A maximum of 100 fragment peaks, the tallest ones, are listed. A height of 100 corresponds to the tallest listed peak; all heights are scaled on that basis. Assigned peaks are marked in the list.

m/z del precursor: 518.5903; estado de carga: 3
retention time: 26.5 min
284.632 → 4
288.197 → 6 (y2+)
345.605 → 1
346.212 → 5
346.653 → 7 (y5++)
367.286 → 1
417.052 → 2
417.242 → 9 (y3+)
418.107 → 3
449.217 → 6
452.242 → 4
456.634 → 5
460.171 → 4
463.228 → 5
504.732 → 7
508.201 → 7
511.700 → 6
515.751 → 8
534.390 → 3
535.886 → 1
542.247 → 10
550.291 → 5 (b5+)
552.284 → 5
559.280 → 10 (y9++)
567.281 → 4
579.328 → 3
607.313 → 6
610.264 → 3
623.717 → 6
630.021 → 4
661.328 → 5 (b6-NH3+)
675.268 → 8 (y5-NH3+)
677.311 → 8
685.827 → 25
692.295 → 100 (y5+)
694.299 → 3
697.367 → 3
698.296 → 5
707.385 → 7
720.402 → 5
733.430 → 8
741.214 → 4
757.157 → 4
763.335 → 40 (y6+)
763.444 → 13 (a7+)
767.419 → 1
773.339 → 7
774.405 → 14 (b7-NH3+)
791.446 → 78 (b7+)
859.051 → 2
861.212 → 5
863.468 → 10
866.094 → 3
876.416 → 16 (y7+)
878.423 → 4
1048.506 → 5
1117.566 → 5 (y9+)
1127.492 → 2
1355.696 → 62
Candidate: ALDHLQLAC[Carbamidomethyl]DELR
Estimated probability: 0.99
Other possibilities: none
PTMs: carbamidomethylation on C9 | Error: -11.4 ppm | Source protein: GPI transamidase component PIG-S (PDIGIT_LOCUS9099, A0A9W4UHD7) | Position in protein: 510-522 | Protein's organism: Periconia digitata | Neutral mass: 1552.749 Da

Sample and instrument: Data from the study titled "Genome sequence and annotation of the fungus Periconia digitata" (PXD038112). The sample is from Periconia digitata. Experimental condition: strain: Y3 (CNCM I-4278); material: mycelium. Peptides were produced with trypsin as the protease. Acquisition was done on timsTOF Pro.